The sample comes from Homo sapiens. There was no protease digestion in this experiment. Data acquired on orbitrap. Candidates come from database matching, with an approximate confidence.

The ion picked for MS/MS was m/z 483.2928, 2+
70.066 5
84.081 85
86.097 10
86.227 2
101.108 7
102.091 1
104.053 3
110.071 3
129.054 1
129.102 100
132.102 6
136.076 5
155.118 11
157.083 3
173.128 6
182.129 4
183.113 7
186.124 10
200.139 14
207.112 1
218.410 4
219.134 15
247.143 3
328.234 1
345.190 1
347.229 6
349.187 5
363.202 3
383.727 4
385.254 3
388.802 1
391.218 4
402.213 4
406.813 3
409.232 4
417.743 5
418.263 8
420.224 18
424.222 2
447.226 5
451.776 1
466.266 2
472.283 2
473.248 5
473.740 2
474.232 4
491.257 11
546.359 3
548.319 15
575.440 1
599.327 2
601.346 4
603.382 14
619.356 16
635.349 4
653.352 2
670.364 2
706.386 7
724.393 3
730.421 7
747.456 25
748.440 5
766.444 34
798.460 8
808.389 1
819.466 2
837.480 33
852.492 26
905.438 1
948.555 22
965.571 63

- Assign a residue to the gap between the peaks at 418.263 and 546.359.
  Observed difference: 128.096. Matching residue: lysine (K). Residue mass: 128.095.

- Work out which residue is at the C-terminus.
  Leucine or isoleucine (L/I)

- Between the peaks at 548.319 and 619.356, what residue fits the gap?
  A gap of 71.037 fits alanine (A), residue mass 71.037.

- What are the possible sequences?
  KAYGKAKSI (secure, 99%)

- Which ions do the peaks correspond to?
  132.10 = y1; 219.13 = y2; 347.23 = y3; 418.26 = y4; 546.36 = y5; 603.38 = y6; 766.44 = y7; 383.73 = y7++; 837.48 = y8; 200.14 = b2; 363.20 = b3; 420.22 = b4; 548.32 = b5; 619.36 = b6; 747.46 = b7; 417.74 = b8++; 748.44 = y7-H2O; 819.47 = y8-H2O; 182.13 = b2-H2O; 183.11 = b2-NH3; 345.19 = b3-H2O; 402.21 = b4-H2O; 601.35 = b6-H2O; 730.42 = b7-NH3; 409.23 = b8-NH3++; 101.11 = a1; 965.57 = p; 328.23 = internal KAK; 349.19 = internal YGK; 385.25 = internal GKAK; 84.08 = imm K-NH3; 86.10 = imm L/I; 136.08 = imm Y

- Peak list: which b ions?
  b2, b3, b4, b5, b6, b7 and b8.

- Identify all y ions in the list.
  y1, y2, y3, y4, y5, y6, y7 and y8.

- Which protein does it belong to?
  Eukaryotic translation initiation factor 3 subunit C-like protein (EIF3CL, B5ME19), residues 88 to 96 (shared; other genes: 1).